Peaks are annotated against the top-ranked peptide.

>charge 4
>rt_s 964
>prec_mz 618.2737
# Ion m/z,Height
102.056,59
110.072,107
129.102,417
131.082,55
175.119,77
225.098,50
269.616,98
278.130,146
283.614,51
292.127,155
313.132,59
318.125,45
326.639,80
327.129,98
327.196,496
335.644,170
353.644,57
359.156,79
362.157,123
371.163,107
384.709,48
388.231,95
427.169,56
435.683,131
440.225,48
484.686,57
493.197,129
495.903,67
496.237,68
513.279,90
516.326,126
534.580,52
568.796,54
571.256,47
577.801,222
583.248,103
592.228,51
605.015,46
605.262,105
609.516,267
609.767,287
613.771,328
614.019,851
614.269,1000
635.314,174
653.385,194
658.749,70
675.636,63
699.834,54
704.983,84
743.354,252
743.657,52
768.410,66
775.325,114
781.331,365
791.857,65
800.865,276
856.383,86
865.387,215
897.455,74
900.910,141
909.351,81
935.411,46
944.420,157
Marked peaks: y1 at 175.119; y3 at 388.231; y4 at 516.326; y5 at 653.385; y5 2+ at 327.196; y6 at 768.410; y6 2+ at 384.709; y7 at 897.455; y8 2+ at 513.279; y9 2+ at 577.801; y10 2+ at 635.314; y11 2+ at 699.834; y12 2+ at 743.354; y12 3+ at 495.903; y13 2+ at 800.865; y14 2+ at 865.387; y15 2+ at 900.910; y16 2+ at 944.420; y17 3+ at 675.636; y20 3+ at 781.331; b3 at 359.156; b5 at 583.248; b5 2+ at 292.127; b6 2+ at 335.644; b7 2+ at 371.163; b8 2+ at 435.683; b9 2+ at 493.197; b12 2+ at 658.749; b16 2+ at 909.351; y7-H2O 2+ at 440.225; y9-H2O 2+ at 568.796; y13-H2O 2+ at 791.857; y14-H2O 2+ at 856.383; y16-H2O 2+ at 935.411; b5-NH3 2+ at 283.614; b6-H2O 2+ at 326.639; b6-NH3 2+ at 327.129; b7-H2O 2+ at 362.157; b8-NH3 2+ at 427.169; b9-NH3 2+ at 484.686; b11-H2O 2+ at 592.228; prec-H2O 4+ at 613.771; prec-NH3 4+ at 614.019; int SH at 225.098; imm E at 102.056; imm H at 110.072; y12 3+ isotope at 496.237; prec-NH3 4+ isotope at 614.269
Candidate peptides:
  KDDSHSAEDSEDEKEDHKNVR 0.99
Formula: C97H152N32O44
Calculated mass: 2469.0640 Da
Bond coverage: 18 of 20
Protein: Nuclear ubiquitous casein and cyclin-dependent kinase substrate 1 (NUCKS1, Q9H1E3)
Protein positions: 70-90
Species: Homo sapiens

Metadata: Organism: Homo sapiens. Recorded for this sample: strain: K562; material: cytoplasmic fraction; extract: total protein; method: nanoLC-MS/MS Q Exactive Plus, data-dependent. Cleavage enzyme: trypsin. Fragmentation technique: HCD.